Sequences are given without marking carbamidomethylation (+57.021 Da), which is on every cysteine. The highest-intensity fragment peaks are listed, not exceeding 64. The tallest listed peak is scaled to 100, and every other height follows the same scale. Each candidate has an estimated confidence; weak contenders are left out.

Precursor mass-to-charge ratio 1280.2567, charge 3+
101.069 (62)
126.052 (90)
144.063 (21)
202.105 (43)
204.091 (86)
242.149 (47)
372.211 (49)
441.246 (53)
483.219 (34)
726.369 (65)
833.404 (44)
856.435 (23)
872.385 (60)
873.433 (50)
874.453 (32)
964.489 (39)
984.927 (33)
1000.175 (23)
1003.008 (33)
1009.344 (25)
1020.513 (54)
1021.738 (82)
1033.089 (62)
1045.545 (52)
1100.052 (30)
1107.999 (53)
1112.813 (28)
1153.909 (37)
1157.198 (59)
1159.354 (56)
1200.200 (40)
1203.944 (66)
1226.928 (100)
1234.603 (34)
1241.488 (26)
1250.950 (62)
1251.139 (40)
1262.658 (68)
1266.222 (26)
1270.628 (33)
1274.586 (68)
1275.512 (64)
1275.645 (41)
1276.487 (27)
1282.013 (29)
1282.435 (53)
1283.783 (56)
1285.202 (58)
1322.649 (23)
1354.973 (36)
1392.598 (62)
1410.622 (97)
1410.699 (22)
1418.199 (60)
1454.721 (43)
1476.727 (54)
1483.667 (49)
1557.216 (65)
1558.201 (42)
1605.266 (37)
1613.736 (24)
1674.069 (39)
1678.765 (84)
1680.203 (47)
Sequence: AGLQNELFFTFSVSSIEPEKGPKPCADHNCESSR 0.60
Annotated peaks:
  101.069 a2
  242.149 b3
  726.369 b7
  873.433 b8
  984.927 y17(2+)
  1020.513 b9
  1274.586 precursor-17(3+)
  1418.199 b26(2+)
  1454.721 b13
  1483.667 y26(2+)
  1557.216 y27(2+)
  1613.736 y28(2+)

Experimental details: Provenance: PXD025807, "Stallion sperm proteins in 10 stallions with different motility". The sample analysed here came from Equus caballus. The sample: material: spermatozoa; method: reversed-phase UHPLC, positive ESI, Q-TOF, auto MS/MS, label-free. Enzyme used for proteolysis: trypsin. MS/MS fragmentation: CID.